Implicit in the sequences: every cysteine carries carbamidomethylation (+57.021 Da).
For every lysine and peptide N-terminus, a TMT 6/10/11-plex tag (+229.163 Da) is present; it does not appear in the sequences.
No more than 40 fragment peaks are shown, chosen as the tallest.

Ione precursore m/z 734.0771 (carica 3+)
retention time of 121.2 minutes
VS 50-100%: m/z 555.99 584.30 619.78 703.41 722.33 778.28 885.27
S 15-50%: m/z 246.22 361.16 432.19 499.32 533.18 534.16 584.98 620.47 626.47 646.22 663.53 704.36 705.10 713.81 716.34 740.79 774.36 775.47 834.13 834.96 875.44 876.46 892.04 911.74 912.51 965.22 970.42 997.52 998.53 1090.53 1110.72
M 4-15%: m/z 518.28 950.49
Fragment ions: 246.22 y2+ | 361.16 y3+ | 432.19 y4+ | 533.18 y5+ | 534.16 y5+ M+1 | 619.78 b10++ | 626.47 b4+ | 646.22 y6+ | 663.53 b11++ | 703.41 y7+ | 704.36 y7+ M+1 | 705.10 b12-H2O++ | 713.81 b12++ | 774.36 y8+ | 775.47 y8+ M+1 | 778.28 b14++ | 834.96 b15++ | 875.44 y9+ | 876.46 b16-H2O++ or b16-NH3++ | 885.27 b16++ | 911.74 b17-H2O++ | 997.52 b7+ | 1090.53 y12+ | 1110.72 b8+
Rank 1: VLALDQQIGASTAGLTADAR
P(correct): 99%
PTMs: only the fixed ones
Elemental formula: C91[13C]4H163N26[15N]O32
Theoretical neutral mass: 2199.2062 Da
Share of listed intensity explained: 62%
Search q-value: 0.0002
Protein: Proteasome subunit alpha type (PAPYR_5725, A0ABQ8UI99)
Location: 58-77
Protein's organism: Paratrimastix pyriformis
Measured neutral mass: 2199.209 Da
Residues the ladder does not order: V1-L4, D5-Q7, G9-A10, A19-R20

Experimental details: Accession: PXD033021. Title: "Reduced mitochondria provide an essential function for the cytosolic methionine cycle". Sample from Paratrimastix pyriformis. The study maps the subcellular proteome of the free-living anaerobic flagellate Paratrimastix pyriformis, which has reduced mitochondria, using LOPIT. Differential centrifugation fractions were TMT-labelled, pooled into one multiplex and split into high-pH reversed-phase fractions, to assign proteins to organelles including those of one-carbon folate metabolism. Sample conditions: material: cells; tmt channels: differential centrifugation subcellular fractions (LOPIT). The enzyme used for digestion was trypsin. Spectra were recorded on Orbitrap Fusion using CID fragmentation. Fragments were measured at unit resolution, so match them within 0.5 m/z.